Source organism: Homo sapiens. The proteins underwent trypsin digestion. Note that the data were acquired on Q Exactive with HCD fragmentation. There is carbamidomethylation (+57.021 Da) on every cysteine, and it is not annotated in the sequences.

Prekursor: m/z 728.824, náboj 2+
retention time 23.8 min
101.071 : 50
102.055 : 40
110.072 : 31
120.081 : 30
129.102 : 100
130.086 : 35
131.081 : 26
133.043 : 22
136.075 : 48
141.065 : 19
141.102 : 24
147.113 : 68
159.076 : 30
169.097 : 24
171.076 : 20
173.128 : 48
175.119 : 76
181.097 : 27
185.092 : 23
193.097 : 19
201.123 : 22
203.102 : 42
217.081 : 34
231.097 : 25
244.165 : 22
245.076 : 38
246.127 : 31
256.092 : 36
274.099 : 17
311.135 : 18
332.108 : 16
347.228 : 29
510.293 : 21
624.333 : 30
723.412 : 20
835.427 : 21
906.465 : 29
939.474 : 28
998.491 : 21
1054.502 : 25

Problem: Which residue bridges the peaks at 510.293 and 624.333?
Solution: The match is asparagine (N): gap 114.040, residue mass 114.043.

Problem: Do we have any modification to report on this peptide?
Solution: No modifications to list.

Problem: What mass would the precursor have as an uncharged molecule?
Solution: 1455.633 Da = 2 × (m/z − 1.00728).

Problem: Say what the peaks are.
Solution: 147.113 is y1 +K, 347.228 is y3 +SI, 510.293 is y4 +Y, 624.333 is y5 +N, 939.474 is y8 +SEV, 1054.502 is y9 +D, 159.076 is b2 +AS, 274.099 is b3 +D, 129.102 is y1-H2O, 130.086 is y1-NH3, 835.427 is y7-NH3, 141.065 is b2-H2O, 256.092 is b3-H2O, 131.081 is a2, 332.108 is int SDE, 102.055 is Imm-E, 136.075 is Imm-Y

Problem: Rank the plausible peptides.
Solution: ASDEDSEVNYSIK (near certain)

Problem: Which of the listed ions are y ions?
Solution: y1, y3, y4, y5, y8 and y9.

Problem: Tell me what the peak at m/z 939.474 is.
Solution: m/z 939.474 is assigned as y8, that is, the last 8 residues (SEVNYSIK), charge 1+.

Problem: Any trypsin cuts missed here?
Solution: No.

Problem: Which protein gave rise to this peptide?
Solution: Protocadherin Fat 2 (FAT2, Q9NYQ8), residues 1896 to 1908.